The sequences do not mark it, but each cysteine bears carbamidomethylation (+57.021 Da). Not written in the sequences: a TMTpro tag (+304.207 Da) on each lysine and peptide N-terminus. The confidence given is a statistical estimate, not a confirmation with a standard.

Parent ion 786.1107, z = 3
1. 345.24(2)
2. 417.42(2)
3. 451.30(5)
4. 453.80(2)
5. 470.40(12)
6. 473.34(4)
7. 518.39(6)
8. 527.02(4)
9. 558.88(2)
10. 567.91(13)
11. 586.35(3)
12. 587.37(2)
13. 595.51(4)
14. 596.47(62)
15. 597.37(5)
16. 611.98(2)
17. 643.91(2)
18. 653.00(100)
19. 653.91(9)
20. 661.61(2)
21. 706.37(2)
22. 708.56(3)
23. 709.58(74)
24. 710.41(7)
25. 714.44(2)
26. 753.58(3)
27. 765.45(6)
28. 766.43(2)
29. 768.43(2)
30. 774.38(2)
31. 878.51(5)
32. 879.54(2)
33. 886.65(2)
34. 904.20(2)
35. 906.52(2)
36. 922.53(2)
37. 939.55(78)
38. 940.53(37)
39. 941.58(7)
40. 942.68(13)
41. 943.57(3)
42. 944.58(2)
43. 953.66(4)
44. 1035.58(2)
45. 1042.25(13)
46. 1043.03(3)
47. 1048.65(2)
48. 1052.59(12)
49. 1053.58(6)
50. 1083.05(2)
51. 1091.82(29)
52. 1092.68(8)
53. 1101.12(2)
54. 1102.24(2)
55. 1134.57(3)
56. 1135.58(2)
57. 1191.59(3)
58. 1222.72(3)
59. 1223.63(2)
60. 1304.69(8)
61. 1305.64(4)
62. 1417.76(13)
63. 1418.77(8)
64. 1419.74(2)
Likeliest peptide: QSSVAEEVGLLPQQIQAVR - confident
Theoretical neutral mass: 2355.3083 Da
Share of listed intensity explained: 83%
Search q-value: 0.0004
Protein: SUN domain-containing protein 2 (SUN2, Q9UH99)
Protein's organism: Homo sapiens
Stretches of unproven order: Q1-E6, P12-Q13, Q16-A17
Peak assignments: 473.34 y4, 586.35 y5, 714.44 y6, 939.55 y8, 470.40 y8++, 1052.59 y9, 527.02 y9++, 1222.72 y11, 611.98 y11++, 906.52 b6, 1035.58 b7, 1134.57 b8, 567.91 b8++, 1191.59 b9, 596.47 b9++, 1304.69 b10, 653.00 b10++, 1417.76 b11, 709.58 b11++, 942.68 b15++, 1042.25 b17++, 1091.82 b18++, 953.66 y18-H2O++, 643.91 b10-H2O++, 878.51 a6, 940.53 y8 isotope, 1053.58 y9 isotope, 1135.58 b8 isotope, 1223.63 y11 isotope, 1305.64 b10 isotope, 1418.77 b11 isotope

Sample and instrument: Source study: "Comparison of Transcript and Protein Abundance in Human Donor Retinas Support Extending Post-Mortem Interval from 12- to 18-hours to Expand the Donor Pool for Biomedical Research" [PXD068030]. Sample organism: Homo sapiens. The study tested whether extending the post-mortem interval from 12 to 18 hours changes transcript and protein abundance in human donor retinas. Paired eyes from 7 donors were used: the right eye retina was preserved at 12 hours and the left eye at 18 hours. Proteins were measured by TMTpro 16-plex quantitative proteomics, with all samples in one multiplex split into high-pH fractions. Sample details: material: retina (macular punch inferior to fovea); mixed in multiplex: post-mortem interval 12 h and 18 h, 7 donors; fraction: high pH fraction 22% acetonitrile. For digestion, trypsin was used. Precursors were fragmented using CID; instrument: Orbitrap Eclipse. Fragment tolerance: 0.5 m/z.